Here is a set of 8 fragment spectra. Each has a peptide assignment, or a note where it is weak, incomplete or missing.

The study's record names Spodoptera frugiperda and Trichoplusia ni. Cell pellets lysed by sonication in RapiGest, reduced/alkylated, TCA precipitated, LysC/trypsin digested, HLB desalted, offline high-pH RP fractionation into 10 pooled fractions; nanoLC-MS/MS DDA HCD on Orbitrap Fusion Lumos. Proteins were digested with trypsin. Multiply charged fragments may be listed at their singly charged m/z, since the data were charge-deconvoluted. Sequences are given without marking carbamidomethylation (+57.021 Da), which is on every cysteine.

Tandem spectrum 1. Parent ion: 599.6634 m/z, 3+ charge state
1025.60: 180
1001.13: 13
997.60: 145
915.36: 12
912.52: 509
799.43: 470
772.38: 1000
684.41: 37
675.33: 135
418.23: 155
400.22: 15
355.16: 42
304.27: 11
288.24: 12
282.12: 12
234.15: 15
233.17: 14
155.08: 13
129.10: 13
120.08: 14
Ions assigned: y_2 (234.15); y_4 (418.23); y_7 (675.33); y_8 (772.38); b_6 (684.41); b_7 (799.43); b_7^2 (400.22); b_8 (912.52); b_9 (1025.60); y_1-H2O (129.10); a_9 (997.60); int. PG (155.08); int. PGAE (355.16)
Putative peptide: LRLSVDDLIPGAEPSSK
Confidence in the match: strong, 90%
Not ruled out: none found
Elemental formula: C78H133N21O27
Cleavages seen: 7 of 16

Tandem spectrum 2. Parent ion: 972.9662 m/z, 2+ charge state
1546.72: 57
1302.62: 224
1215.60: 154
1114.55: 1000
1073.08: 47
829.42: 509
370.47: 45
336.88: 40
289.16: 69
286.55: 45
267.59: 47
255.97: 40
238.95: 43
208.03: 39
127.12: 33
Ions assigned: y_3 (289.16); y_9 (829.42); y_12 (1114.55); y_13 (1215.60); y_14 (1302.62)
Putative peptide: VAGATGGESTPSTPGGVTEGGR
Confidence in the match: weak, 60%
Not ruled out: none found

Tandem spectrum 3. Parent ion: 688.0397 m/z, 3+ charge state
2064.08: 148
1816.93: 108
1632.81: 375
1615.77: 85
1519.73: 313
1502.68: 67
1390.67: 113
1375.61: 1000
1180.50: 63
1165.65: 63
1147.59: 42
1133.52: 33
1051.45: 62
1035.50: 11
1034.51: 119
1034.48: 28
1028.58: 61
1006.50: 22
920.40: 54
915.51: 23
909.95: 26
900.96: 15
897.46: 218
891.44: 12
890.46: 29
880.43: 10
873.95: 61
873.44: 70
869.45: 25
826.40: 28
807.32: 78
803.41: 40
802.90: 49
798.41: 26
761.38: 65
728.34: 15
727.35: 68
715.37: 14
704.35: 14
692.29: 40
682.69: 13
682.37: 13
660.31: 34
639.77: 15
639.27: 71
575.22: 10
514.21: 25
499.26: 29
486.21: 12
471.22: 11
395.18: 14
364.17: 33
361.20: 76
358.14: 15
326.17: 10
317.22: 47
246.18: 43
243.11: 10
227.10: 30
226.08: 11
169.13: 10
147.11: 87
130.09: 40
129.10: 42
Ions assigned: y_1 (147.11); y_2 (246.18); y_3 (317.22); y_8 (915.51); y_9 (1028.58); y_10 (1165.65); b_4 (499.26); b_6 (727.35); b_6^2 (364.17); b_7 (826.40); b_8 (897.46); b_9 (1034.51); b_10 (1147.59); b_12 (1390.67); b_13 (1519.73); b_14 (1632.81); b_15^2 (873.44); b_16 (1816.93); y_1-H2O (129.10); y_1-NH3 (130.09); b_8-NH3 (880.43); b_13-NH3 (1502.68); b_14-NH3 (1615.77); precursor-NH3^3 (682.37)
Putative peptide: QRVDNNVAHLQDELIAVK
Confidence in the match: very strong, 99%
Not ruled out: none found
Elemental formula: C88H148N28O29
Cleavages seen: 12 of 17

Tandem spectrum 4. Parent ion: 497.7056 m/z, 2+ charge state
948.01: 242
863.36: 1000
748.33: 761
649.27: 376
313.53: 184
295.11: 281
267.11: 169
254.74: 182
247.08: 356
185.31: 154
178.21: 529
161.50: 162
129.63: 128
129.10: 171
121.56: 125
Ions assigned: y_5 (649.27); y_6 (748.33); y_7 (863.36); b_2 (247.08); y_1-H2O (129.10)
Putative peptide: MDVDEEEK
Confidence in the match: strong, 90%
Not ruled out: none found
Elemental formula: C39H63N9O19S
Cleavages seen: 3 of 7
Protein match: 26S proteasome non-ATPase regulatory subunit 1 (LOC118267453, A0A2H1W0Q6)

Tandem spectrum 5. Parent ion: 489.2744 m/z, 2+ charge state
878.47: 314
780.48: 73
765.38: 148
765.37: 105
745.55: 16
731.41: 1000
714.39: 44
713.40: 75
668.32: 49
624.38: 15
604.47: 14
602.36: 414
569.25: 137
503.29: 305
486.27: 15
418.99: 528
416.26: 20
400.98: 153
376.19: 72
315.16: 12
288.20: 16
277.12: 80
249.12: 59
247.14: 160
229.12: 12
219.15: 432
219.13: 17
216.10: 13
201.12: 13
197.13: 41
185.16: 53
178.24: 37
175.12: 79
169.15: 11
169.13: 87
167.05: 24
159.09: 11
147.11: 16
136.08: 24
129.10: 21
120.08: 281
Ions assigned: y_1 (175.12); y_2 (288.20); y_3 (416.26); y_4 (503.29); y_5 (602.36); y_6 (731.41); y_7 (878.47); b_2 (247.14); b_3 (376.19); y_4-NH3 (486.27); y_6-H2O (713.40); y_6-NH3 (714.39); a_2 (219.15); int. SQ (216.10); int. FE-CO (249.12); int. FE (277.12); Imm-F (120.08)
Putative peptide: VFEVSQLR
Confidence in the match: very strong, 99%
Not ruled out: none found
Elemental formula: C44H72N12O13
Cleavages seen: 7 of 7

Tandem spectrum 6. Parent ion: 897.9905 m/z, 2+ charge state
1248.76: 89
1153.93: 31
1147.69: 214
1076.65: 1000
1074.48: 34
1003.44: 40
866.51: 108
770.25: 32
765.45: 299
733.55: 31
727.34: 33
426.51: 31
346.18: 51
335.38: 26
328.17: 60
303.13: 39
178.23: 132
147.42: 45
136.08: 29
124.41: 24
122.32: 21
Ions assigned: y_7 (765.45); y_8 (866.51); y_10 (1076.65); y_11 (1147.69); b_3 (303.13); int. PFT-H2O (328.17); int. PFT (346.18)
Putative peptide: SQSPFTAPITPPVVTPR
Confidence in the match: strong, 90%
Not ruled out: none found
Elemental formula: C82H131N21O24
Cleavages seen: 5 of 16

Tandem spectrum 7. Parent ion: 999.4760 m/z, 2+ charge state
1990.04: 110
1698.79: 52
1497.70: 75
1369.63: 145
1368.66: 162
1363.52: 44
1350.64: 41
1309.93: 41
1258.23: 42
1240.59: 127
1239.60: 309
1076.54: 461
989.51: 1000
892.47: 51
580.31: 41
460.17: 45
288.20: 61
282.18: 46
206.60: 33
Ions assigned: y_2 (288.20); y_4 (580.31); y_8 (892.47); y_9 (989.51); y_10 (1076.54); y_11 (1239.60); y_12 (1368.66); y_13 (1497.70); y_15 (1698.79); y_12-H2O (1350.64); b_3-H2O (282.18); int. SNEE (460.17)
Putative peptide: LSVSNEEYSPGPGTYELR
Confidence in the match: strong, 90%
Not ruled out: none found
Elemental formula: C87H132N22O32
Cleavages seen: 9 of 17
Protein match: Exosome complex component CSL4 (LOC113495446, A0A7E5VNQ6)

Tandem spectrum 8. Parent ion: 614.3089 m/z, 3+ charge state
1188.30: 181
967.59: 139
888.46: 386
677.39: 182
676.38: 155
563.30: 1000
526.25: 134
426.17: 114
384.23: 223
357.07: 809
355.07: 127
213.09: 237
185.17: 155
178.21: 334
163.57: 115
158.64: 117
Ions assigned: y_5 (563.30); y_6 (676.38); y_8 (888.46); a_2 (185.17)
Putative peptide: VLYDFVTDPDIGPYAR
Confidence in the match: weak, 60%
Not ruled out: none found